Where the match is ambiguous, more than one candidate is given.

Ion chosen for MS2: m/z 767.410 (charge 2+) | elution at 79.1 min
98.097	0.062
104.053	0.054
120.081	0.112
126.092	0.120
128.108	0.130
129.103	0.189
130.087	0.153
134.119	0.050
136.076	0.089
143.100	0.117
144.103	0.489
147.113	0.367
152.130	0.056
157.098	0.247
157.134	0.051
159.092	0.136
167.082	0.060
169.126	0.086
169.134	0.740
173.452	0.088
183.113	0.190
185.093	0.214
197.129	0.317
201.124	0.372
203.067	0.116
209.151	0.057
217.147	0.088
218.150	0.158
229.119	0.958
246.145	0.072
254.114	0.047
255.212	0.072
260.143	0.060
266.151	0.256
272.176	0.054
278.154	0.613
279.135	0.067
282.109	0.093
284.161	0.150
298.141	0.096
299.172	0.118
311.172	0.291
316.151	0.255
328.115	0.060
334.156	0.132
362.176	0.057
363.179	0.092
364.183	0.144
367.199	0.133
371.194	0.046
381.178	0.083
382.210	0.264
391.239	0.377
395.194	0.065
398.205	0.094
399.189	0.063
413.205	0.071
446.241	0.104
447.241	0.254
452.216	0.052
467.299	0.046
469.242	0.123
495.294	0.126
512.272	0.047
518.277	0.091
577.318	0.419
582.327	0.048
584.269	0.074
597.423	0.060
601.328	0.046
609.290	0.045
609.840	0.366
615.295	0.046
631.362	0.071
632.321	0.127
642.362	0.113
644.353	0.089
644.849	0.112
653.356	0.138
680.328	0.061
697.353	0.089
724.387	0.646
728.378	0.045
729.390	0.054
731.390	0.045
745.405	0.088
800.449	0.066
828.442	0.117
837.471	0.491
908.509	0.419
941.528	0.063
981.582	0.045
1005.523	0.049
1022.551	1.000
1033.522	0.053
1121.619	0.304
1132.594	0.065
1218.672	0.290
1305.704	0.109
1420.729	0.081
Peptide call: IDSPVNAIFWIMK, 99%
Elemental formula: C73H112N16O18S
Calculated monoisotopic mass: 1532.8061 Da
Matched intensity: 75%
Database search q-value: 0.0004
Stretches of unproven order: none
Annotated peaks: y1 = 147.113; y2 = 278.154; y3 = 391.239; y4 = 577.318; y5 = 724.387; y6 = 837.471; y7 = 908.509; y8 = 1022.551; y9 = 1121.619; y10 = 1218.672; y10²⁺ = 609.840; y11 = 1305.704; y11²⁺ = 653.356; y12 = 1420.729; b2 = 229.119; b3 = 316.151; b4 = 413.205; b5 = 512.272; b7 = 697.353; y1-H2O = 129.103; y1-NH3 = 130.087; y2-H2O = 260.143; y7-NH3²⁺ = 446.241; y8-NH3 = 1005.523; y10-NH3²⁺ = 601.328; y11-H2O²⁺ = 644.353; y11-NH3²⁺ = 644.849; b3-H2O = 298.141; b4-H2O = 395.194; b6-NH3 = 609.290; b7-NH3 = 680.328; a2 = 201.124; int SP-CO = 157.098; int SP-H2O = 167.082; int PV-CO = 169.134; int SP = 185.093; int PV = 197.129; int DS = 203.067; int SPV-H2O = 266.151; int SPV = 284.161; int NAI = 299.172; int PVN = 311.172; int FW = 334.156; int PVNA = 382.210; int SPVN = 398.205; int DSPV = 399.189; int IFW = 447.241; int PVNAI = 495.294; int AIFW = 518.277; int PVNAIF = 642.362; immonium M = 104.053; immonium F = 120.081; immonium W = 159.092

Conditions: Sample conditions: organism: mouse cecal microbiota; treatment: 100% U-13C glucose labelling; medium: deoxygenated M9 medium with 0.3 g/L sodium thioglycolate; setting: anaerobic incubation. Peptides were generated by digestion with trypsin. Recorded with HCD fragmentation (instrument: Orbitrap Fusion Lumos).